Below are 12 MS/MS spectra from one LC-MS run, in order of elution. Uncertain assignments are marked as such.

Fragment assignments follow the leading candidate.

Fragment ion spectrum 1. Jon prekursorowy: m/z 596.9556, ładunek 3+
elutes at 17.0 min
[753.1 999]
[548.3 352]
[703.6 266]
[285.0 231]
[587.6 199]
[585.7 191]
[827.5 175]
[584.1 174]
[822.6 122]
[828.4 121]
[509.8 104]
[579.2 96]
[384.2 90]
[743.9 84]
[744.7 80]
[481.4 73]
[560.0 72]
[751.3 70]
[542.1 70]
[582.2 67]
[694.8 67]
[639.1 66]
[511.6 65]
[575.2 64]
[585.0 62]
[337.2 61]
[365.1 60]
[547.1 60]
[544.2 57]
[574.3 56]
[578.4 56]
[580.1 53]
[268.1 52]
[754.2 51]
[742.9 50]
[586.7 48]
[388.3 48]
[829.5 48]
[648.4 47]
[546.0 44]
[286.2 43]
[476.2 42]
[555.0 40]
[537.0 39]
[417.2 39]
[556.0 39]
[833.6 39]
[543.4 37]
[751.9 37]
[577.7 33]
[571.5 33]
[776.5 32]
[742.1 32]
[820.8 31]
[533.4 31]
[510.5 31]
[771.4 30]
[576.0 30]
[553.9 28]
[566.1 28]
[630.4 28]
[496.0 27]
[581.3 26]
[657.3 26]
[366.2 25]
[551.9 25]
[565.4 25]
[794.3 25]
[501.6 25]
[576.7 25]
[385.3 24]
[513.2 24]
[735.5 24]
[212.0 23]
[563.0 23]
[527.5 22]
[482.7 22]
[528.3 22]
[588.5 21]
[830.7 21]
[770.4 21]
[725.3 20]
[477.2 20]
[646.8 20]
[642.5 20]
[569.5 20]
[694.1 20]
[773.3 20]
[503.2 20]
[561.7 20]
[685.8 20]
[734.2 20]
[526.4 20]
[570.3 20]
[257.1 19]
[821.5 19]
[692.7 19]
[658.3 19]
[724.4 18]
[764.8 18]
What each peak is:
| m/z | ion |
|---|---|
| 285.0 | b2 |
| 384.2 | b3 |
| 385.3 | b3 M+1 |
| 476.2 | y5 |
| 509.8 | y10^2 |
| 513.2 | b4 |
| 548.3 | b15^3 or y15^3 |
| 703.6 | y13^2 |
| 743.9 | y14-H2O^2 |
| 753.1 | y14^2 |
| 771.4 | b6 |
| 776.5 | y7 |
Plausible peptides:
#1 FHVEEEGKGKD[Carbamidomethyl]ASGNK: 0.85
#2 FHVEEEGKGK[Carbamidomethyl]DASGNK: 0.05
Molecular formula: C75H117N23O28
Intensity explained: 36%

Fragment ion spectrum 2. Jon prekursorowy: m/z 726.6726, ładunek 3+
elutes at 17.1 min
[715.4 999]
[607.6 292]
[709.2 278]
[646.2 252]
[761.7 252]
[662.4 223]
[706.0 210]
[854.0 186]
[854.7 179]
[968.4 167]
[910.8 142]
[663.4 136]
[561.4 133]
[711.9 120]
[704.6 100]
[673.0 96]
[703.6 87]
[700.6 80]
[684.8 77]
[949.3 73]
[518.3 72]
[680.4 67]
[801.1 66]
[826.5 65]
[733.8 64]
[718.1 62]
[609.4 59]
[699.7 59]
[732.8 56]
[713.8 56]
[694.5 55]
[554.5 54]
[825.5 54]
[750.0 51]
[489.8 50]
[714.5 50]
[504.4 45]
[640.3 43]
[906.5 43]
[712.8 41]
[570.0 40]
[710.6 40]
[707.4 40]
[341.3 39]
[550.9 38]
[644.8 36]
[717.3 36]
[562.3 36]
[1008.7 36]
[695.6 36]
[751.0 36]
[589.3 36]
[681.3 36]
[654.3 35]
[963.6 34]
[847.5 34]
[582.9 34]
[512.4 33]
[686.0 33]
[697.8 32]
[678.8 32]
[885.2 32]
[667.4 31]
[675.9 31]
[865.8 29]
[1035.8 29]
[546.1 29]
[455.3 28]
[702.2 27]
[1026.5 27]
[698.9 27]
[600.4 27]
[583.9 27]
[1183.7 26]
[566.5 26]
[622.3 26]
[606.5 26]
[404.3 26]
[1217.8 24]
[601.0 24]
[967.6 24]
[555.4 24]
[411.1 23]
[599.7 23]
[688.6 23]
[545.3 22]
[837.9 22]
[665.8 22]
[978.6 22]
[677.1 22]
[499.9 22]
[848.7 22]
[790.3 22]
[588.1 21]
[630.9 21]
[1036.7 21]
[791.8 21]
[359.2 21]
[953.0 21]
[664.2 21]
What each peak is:
| m/z | ion |
|---|---|
| 359.2 | b3 |
| 561.4 | y6 |
| 562.3 | y6 M+1 |
| 607.6 | y18^3 |
| 662.4 | y7 |
| 704.6 | y13^2 |
| 761.7 | y15^2 |
| 790.3 | y8 |
| 854.0 | y17^2 |
| 910.8 | y18^2 |
| 968.4 | y19^2 |
| 978.6 | y10 |
Plausible peptides:
#1 QDDLGKGGNEE[Carbamidomethyl]STKTGNAGSR: 0.25
#2 QDDLGKGGNE[Carbamidomethyl]ESTKTGNAGSR: 0.20
#3 QDDLGK[Carbamidomethyl]GGNEESTKTGNAGSR: 0.15
#4 QDDLGKGGNEESTK[Carbamidomethyl]TGNAGSR: 0.15

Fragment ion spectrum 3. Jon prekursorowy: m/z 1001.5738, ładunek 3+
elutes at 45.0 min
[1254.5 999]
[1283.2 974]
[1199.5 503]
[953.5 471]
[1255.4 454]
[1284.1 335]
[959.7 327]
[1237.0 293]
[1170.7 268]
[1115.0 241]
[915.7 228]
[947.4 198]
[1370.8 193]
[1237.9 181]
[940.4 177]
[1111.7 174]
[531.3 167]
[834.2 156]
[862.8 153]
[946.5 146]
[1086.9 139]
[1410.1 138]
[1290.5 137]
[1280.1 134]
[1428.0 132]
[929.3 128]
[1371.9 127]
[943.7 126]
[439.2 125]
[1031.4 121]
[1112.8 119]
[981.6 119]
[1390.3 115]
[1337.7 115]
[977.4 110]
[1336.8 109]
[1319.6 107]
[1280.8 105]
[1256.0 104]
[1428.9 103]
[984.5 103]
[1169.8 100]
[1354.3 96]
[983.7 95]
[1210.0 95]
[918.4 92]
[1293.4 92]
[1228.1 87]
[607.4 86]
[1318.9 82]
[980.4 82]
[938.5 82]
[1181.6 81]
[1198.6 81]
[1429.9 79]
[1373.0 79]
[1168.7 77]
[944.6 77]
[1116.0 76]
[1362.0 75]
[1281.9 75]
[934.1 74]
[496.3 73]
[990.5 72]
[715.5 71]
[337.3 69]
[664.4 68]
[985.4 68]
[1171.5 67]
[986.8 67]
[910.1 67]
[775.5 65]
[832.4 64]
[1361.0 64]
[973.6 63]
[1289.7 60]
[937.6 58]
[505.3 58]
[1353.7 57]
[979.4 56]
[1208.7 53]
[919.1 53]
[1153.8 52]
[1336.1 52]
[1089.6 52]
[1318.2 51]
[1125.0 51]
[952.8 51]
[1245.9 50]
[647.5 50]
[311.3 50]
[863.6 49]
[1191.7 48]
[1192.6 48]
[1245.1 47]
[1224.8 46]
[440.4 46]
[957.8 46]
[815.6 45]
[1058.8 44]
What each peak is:
| m/z | ion |
|---|---|
| 439.2 | b5 |
| 440.4 | b5 M+1 |
| 531.3 | y5 |
| 607.4 | b7 |
| 775.5 | b9 |
| 862.8 | y15^2 or b26^3 |
| 915.7 | a11 or b28^3 |
| 943.7 | b11 |
| 946.5 | y17^2 |
| 1111.7 | b13 |
| 1112.8 | b13 M+1 |
| 1115.0 | y21^2 |
| 1191.7 | b14-NH3 |
| 1208.7 | b14 |
| 1237.0 | b25^2 |
| 1283.2 | y25^2 |
| 1293.4 | b26^2 |
| 1336.8 | b27^2 |
| 1428.0 | y12 |
Plausible peptides:
#1 KPAAAPAPAPAPAPAPAKPKEEK[Carbamidomethyl]IDLSAIK: 0.20
#2 KPAAAPAPAPAPAPAPAK[Carbamidomethyl]PKEEKIDLSAIK: 0.20
#3 KPAAAPAPAPAPAPAPAKPKEEKID[Carbamidomethyl]LSAIK: 0.15
#4 KPAAAPAPAPAPAPAPAKPK[Carbamidomethyl]EEKIDLSAIK: 0.10

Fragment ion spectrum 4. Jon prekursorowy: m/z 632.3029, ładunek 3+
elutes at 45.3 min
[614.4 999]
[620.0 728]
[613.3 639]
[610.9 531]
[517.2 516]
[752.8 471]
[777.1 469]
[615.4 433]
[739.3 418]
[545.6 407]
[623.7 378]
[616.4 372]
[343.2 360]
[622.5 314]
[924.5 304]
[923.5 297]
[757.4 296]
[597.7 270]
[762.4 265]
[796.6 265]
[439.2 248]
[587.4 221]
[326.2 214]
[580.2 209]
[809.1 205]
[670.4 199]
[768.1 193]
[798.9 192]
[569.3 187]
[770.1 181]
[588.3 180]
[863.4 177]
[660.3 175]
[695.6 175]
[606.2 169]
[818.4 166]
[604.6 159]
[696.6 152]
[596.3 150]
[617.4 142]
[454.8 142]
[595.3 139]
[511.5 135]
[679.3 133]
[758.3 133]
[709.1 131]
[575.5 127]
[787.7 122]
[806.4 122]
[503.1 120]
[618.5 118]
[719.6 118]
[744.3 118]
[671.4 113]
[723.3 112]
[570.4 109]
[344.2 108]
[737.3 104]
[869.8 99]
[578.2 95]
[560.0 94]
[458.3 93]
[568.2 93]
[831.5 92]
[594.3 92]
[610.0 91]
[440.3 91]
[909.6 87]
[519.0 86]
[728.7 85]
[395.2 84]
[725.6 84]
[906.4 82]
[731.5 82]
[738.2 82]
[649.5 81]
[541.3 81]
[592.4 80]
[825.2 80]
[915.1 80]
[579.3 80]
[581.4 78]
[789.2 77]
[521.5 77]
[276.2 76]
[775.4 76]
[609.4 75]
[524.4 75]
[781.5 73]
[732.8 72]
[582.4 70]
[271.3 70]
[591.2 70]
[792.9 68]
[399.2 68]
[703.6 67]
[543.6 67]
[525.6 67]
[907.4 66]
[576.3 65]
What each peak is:
| m/z | ion |
|---|---|
| 343.2 | y3 |
| 458.3 | y4 |
| 545.6 | y9^2 |
| 578.2 | b5 |
| 613.3 | b10^2 |
| 670.4 | y6 |
| 671.4 | y6 M+1 |
| 719.6 | b12^2 |
| 757.4 | y7 |
| 758.3 | y7 M+1 |
| 777.1 | b13^2 |
| 806.4 | b7 |
Plausible peptides:
#1 NGKYDLDFK[Carbamidomethyl]SPDDPAR: 0.15
#2 [Carbamidomethyl]-NGKYDLDFKSPDDPAR: 0.15
#3 NGK[Carbamidomethyl]YDLDFKSPDDPAR: 0.10

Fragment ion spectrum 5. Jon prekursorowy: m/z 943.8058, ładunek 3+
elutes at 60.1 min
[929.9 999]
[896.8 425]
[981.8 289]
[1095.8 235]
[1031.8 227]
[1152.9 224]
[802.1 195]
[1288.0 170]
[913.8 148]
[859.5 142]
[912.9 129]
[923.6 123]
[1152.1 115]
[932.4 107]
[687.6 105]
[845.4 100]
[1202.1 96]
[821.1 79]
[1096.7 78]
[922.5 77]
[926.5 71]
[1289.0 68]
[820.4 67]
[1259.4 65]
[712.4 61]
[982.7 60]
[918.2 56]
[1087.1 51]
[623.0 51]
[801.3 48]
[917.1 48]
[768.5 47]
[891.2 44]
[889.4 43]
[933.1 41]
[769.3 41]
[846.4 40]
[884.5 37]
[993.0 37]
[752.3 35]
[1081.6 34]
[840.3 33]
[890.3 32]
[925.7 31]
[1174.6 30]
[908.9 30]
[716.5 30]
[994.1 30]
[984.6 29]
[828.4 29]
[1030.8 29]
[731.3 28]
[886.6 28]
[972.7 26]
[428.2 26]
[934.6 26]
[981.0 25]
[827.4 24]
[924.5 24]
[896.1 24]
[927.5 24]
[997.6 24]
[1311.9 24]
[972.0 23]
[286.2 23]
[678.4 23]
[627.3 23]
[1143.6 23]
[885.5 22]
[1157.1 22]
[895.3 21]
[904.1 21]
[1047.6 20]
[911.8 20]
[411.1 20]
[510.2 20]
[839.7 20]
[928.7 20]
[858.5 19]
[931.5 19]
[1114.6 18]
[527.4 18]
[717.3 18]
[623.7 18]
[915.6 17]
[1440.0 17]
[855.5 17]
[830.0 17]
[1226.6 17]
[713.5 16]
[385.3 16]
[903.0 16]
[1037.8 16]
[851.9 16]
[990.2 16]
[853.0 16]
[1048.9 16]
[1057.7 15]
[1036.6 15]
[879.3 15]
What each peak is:
| m/z | ion |
|---|---|
| 428.2 | b4 |
| 687.6 | y11^2 |
| 716.5 | y6 |
| 717.3 | y6 M+1 |
| 820.4 | y13^2 |
| 827.4 | y7-H2O |
| 828.4 | y7-NH3 |
| 845.4 | y7 |
| 846.4 | y7 M+1 |
| 884.5 | y14^2 |
| 896.8 | y23^3 |
| 912.9 | y15^2 |
| 981.8 | y16^2 |
| 993.0 | b17^2 |
| 1095.8 | y18^2 |
| 1152.1 | y19^2 |
| 1259.4 | y21^2 |
| 1288.0 | y22^2 |
Plausible peptides:
#1 [Carbamyl]-VLGDVIEVHGKHEERQDEHGFISR: 0.80

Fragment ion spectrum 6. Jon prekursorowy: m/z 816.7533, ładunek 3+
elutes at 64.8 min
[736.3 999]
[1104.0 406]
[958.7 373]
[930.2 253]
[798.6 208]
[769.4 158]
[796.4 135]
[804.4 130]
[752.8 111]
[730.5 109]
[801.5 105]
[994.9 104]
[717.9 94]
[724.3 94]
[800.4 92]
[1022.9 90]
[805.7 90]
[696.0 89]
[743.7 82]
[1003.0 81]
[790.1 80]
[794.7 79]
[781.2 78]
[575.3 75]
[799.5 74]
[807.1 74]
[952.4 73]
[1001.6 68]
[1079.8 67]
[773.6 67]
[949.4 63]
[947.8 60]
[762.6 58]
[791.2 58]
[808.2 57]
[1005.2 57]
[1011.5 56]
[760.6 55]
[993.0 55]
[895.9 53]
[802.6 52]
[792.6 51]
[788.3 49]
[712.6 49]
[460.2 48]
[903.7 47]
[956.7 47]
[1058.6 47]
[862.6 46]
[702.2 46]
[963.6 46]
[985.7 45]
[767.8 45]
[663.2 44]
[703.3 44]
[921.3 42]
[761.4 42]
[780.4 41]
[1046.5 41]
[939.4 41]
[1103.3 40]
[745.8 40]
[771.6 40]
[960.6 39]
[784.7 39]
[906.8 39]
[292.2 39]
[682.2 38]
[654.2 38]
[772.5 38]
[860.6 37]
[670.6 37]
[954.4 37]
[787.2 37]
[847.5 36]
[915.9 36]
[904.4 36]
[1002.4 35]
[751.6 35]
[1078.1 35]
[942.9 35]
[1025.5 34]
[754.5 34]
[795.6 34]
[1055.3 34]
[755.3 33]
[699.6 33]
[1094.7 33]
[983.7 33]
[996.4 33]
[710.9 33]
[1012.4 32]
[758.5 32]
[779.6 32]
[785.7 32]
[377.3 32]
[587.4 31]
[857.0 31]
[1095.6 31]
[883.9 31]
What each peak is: no ion series assigned
Plausible peptides: none found

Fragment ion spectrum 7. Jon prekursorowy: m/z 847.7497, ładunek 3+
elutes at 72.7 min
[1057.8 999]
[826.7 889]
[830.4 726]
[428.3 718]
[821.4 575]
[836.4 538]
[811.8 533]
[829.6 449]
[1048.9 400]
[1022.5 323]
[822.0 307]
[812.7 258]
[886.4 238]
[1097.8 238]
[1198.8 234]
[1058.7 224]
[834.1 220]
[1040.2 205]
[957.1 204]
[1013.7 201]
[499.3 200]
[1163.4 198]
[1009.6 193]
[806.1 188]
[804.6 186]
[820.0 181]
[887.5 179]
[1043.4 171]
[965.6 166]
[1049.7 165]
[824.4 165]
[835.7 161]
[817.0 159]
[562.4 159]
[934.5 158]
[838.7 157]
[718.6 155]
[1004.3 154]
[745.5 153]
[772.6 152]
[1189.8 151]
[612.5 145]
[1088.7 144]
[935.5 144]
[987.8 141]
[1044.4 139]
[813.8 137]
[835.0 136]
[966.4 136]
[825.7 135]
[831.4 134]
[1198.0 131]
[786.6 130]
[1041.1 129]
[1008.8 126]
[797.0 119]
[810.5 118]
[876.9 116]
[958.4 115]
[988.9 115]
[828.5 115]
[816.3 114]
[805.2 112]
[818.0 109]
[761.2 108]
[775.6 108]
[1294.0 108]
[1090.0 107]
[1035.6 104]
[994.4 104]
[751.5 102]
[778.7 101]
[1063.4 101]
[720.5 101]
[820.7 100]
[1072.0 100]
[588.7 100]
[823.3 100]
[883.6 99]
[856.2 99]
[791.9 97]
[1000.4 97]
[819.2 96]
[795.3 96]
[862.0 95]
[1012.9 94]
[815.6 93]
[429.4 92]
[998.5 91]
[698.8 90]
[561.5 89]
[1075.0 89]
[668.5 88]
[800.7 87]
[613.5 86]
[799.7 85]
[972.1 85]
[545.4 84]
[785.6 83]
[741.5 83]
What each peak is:
| m/z | ion |
|---|---|
| 428.3 | y4 |
| 429.4 | y4 M+1 |
| 499.3 | y5 |
| 612.5 | y6 |
| 668.5 | y12^2 |
| 761.2 | y14^2 |
| 772.6 | y7 |
| 804.6 | y15^2 |
| 828.5 | b15^2 |
| 886.4 | y8 |
| 934.5 | b8 |
| 965.6 | b17^2 or y18-H2O^2 |
| 1057.8 | b19^2 |
| 1088.7 | y10 |
Plausible peptides:
#1 YDN[Deamidated]SLKIVSNASC[Carbamidomethyl]TTNC[Carbamidomethyl]LAPLAK: 0.45
#2 YDNSLKIVSN[Deamidated]ASC[Carbamidomethyl]TTNC[Carbamidomethyl]LAPLAK: 0.35

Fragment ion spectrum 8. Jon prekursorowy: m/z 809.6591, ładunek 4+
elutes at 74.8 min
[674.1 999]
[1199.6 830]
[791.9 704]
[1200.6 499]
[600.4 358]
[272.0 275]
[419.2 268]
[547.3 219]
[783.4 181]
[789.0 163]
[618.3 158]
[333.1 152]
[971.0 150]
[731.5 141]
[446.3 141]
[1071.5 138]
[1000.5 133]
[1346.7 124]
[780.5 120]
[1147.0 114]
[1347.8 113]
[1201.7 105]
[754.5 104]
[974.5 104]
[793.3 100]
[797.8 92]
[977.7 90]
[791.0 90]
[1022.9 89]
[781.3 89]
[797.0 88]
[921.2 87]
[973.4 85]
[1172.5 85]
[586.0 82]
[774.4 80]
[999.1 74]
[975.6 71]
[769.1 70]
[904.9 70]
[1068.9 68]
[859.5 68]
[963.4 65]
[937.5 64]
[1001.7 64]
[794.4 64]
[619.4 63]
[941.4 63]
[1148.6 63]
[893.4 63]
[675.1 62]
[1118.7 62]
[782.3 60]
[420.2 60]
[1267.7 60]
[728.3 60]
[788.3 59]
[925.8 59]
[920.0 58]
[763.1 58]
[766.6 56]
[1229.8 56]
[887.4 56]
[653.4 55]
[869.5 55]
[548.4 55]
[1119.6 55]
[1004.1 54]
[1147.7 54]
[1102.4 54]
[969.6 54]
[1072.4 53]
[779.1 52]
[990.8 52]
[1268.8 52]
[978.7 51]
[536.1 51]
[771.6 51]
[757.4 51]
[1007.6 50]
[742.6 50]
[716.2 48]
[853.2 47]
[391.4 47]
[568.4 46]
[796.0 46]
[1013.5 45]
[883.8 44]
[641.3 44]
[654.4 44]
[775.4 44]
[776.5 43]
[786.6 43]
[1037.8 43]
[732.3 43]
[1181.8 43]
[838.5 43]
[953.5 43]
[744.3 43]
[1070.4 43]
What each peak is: no ion series assigned
Plausible peptides: unknown

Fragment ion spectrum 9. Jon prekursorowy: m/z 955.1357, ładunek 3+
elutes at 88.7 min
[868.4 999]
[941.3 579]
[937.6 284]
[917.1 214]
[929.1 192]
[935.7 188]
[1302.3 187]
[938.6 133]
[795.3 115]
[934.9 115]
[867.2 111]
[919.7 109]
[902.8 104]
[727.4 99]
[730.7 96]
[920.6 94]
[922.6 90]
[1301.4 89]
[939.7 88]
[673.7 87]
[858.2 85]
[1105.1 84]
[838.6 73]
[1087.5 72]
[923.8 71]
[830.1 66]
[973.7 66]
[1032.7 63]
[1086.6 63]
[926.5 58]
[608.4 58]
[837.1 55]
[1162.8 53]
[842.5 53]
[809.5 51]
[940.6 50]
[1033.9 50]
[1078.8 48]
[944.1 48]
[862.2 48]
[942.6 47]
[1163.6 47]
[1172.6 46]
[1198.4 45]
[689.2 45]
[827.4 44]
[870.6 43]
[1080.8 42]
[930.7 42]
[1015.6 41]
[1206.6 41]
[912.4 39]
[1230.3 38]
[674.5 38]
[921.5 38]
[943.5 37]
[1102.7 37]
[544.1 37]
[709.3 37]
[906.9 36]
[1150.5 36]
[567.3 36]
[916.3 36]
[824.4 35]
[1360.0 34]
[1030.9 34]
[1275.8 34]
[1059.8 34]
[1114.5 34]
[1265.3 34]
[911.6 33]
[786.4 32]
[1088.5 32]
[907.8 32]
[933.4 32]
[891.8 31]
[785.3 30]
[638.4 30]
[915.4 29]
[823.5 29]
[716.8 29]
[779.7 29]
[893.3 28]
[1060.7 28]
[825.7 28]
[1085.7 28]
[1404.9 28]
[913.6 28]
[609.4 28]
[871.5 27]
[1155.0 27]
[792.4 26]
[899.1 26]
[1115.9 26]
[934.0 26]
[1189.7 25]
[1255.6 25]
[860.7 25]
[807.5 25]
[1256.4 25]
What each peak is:
| m/z | ion |
|---|---|
| 673.7 | b11^2 |
| 730.7 | b12^2 |
| 786.4 | b7 |
| 795.3 | b13^2 |
| 867.2 | b15^2 |
| 919.7 | y8 |
| 1032.7 | y9 |
| 1033.9 | y9 M+1 |
| 1275.8 | y12 |
| 1404.9 | y13 |
Plausible peptides:
#1 TREGNDLYHEMIESGVINLK[Carbamyl]DATSK: 0.20
#2 TREGNDLYHEMIESGVINLKDATSK[Carbamyl]: 0.10

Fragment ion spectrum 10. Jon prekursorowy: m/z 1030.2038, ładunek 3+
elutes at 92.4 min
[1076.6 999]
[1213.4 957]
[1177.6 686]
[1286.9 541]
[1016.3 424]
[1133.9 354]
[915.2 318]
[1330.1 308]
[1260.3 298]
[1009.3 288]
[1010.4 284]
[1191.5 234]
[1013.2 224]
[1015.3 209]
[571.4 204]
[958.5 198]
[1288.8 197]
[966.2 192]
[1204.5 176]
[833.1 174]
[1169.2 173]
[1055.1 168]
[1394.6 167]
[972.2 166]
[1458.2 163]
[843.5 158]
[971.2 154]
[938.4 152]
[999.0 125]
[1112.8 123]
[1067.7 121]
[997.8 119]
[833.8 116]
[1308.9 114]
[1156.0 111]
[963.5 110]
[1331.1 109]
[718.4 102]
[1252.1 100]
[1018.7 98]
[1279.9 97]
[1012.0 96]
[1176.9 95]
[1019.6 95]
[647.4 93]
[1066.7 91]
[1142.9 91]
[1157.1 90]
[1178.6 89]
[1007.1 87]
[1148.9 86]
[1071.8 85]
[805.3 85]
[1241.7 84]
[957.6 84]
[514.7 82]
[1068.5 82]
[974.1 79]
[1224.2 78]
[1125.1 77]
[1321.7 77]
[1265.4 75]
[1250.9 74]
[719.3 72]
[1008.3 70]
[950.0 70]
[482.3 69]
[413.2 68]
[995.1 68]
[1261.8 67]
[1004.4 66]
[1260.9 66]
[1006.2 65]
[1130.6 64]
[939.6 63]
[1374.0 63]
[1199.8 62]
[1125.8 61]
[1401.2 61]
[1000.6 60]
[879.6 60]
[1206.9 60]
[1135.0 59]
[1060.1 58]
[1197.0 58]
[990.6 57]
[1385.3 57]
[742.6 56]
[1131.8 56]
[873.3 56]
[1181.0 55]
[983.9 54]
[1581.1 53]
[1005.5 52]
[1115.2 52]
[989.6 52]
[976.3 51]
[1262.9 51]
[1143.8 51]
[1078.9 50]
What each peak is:
| m/z | ion |
|---|---|
| 571.4 | y5 |
| 742.6 | y6 |
| 805.3 | b8-H2O |
| 833.1 | y15^2 |
| 843.5 | y7 |
| 938.4 | b9 |
| 958.5 | y8 |
| 971.2 | y17^2 |
| 974.1 | b18^2 |
| 1018.7 | y18-H2O^2 |
| 1071.8 | y9 |
| 1076.6 | y19^2 |
| 1133.9 | y20^2 |
| 1177.6 | y21^2 |
| 1241.7 | y11 |
| 1330.1 | y24^2 |
| 1394.6 | y25^2 or y13-NH3 |
| 1401.2 | b26^2 |
| 1458.2 | b27^2 |
Plausible peptides:
#1 EATESFASDPILYRPVAVALDTK[Carbamyl]GPEIR: 0.85
Molecular formula: C137H218N36O45
Intensity explained: 30%

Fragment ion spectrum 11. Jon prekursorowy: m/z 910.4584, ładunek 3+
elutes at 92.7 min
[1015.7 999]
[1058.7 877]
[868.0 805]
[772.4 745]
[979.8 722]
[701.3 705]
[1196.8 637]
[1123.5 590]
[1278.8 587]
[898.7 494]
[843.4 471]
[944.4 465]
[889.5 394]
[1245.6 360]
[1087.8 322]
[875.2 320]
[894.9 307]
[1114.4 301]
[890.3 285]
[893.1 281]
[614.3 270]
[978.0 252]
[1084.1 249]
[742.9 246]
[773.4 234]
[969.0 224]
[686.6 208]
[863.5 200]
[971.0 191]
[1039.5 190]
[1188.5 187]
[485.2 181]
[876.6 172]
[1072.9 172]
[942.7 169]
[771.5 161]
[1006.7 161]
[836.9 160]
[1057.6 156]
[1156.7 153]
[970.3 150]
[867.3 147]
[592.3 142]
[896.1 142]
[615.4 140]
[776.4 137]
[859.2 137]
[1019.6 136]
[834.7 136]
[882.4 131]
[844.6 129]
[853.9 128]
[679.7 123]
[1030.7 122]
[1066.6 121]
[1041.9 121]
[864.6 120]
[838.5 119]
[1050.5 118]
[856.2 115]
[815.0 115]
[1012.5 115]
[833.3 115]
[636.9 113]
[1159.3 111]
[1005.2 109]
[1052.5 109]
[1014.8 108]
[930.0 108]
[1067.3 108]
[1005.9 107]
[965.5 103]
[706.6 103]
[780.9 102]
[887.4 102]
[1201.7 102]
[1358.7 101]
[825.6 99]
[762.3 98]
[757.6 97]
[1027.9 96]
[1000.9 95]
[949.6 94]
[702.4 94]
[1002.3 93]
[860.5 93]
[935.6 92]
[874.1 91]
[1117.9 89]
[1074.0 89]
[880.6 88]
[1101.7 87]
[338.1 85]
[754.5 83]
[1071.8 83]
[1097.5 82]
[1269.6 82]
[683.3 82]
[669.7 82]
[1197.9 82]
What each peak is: no ion series assigned
Plausible peptides: unidentified

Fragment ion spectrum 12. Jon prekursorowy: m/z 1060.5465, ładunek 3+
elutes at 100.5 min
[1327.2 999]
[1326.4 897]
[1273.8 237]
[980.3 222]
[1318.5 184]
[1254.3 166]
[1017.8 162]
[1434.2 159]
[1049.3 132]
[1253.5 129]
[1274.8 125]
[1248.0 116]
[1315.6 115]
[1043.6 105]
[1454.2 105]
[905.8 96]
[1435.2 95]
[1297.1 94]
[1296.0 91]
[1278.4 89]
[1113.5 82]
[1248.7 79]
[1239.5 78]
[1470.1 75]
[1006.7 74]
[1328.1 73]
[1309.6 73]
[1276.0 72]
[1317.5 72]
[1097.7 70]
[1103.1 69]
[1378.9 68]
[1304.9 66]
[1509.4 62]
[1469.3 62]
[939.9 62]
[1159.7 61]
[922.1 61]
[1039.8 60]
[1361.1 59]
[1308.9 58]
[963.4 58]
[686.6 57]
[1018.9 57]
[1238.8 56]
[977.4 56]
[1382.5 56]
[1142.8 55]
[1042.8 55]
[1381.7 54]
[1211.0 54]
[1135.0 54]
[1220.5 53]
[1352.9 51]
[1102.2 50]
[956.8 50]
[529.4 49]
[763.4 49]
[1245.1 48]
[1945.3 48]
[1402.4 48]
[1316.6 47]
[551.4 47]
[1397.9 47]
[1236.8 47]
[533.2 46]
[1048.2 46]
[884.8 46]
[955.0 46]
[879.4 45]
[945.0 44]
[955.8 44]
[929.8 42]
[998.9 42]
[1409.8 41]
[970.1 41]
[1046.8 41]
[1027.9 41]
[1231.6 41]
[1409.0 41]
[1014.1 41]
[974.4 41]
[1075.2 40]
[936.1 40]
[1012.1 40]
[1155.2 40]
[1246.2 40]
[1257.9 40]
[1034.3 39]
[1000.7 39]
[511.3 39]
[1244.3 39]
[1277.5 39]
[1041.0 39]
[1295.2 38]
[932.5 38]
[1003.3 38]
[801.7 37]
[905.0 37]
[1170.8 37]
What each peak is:
| m/z | ion |
|---|---|
| 511.3 | b5-H2O |
| 529.4 | b5 |
| 905.0 | y17^2 |
| 980.3 | y28^3 |
| 1017.8 | y29^3 |
| 1113.5 | y21^2 |
| 1159.7 | b11 |
| 1248.0 | b24^2 |
| 1296.0 | b25-NH3^2 or y11 |
| 1326.4 | y25^2 |
| 1434.2 | y27^2 |
| 1469.3 | y28^2 |
Plausible peptides:
#1 ELASQPDVDGFLVGGASLKPEFVDIINAKQ with a sodium ion in place of a proton (+21.982 Da); the site is not settled: 0.90

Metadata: The biological source of the sample is Mus musculus. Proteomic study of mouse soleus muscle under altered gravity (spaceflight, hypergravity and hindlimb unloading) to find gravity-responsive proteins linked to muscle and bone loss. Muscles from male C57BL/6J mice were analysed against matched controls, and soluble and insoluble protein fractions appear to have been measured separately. Soleus muscle proteins, apparently split into soluble and insoluble fractions, tryptic digestion, LC-MS/MS data-dependent acquisition on LTQ Orbitrap Elite; Mascot search against UniProt, 1% FDR; label-free quantification in Progenesis. Experimental condition: strain: C57BL/6J; material: soleus muscle; treatment: hypergravity. The digest was prepared with trypsin. Mass spectrometer used: LTQ Orbitrap Elite. Fragment tolerance: 0.5 m/z.